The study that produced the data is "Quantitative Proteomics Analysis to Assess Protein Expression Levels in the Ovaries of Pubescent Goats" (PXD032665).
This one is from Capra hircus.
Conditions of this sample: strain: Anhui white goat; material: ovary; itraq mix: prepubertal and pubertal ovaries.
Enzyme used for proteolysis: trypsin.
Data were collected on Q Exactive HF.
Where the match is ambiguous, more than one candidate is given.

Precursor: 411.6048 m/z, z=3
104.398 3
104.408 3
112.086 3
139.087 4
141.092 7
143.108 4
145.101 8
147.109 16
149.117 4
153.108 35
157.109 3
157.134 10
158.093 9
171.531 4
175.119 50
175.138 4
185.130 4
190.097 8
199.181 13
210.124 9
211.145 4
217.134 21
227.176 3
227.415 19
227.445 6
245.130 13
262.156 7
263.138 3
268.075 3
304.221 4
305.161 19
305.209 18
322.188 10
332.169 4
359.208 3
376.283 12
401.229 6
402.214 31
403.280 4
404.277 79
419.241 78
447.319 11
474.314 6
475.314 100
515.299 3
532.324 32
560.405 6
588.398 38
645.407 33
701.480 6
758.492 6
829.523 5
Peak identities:
y1 +R: 175.119
y2 +F: 322.188
y3 +P: 419.241
y3 2+: 210.124
y4 +I: 532.324
y5 +I: 645.407
y6 +I: 758.492
y7 +A: 829.523
b1 +(itraq8)-V: 404.277
b2 +A: 475.314
b3 +I: 588.398
b4 +I: 701.480
y1-H2O: 157.109
y1-NH3: 158.093
y2-NH3: 305.161
y3-H2O: 401.229
y3-NH3: 402.214
y4-NH3: 515.299
a1: 376.283
a2: 447.319
a3: 560.405
AI-CO internal: 157.134
AI internal: 185.130
II-CO internal: 199.181
IP internal: 211.145
PF-CO internal: 217.134
II internal: 227.176
PF internal: 245.130
immonium R-NH3: 112.086
whole tag: 305.209
What it could be:
  (itraq8)-VAIIIPFR (prob. 0.99)
Mods: an iTRAQ 8-plex tag on the N-terminus
Formula: C53[13C]7H101N14[15N]O12
Monoisotopic mass: 1231.7959 Da
Matched intensity: 80%
Backbone bonds with an ion: 7 of 7
Measured neutral mass: 1231.793 Da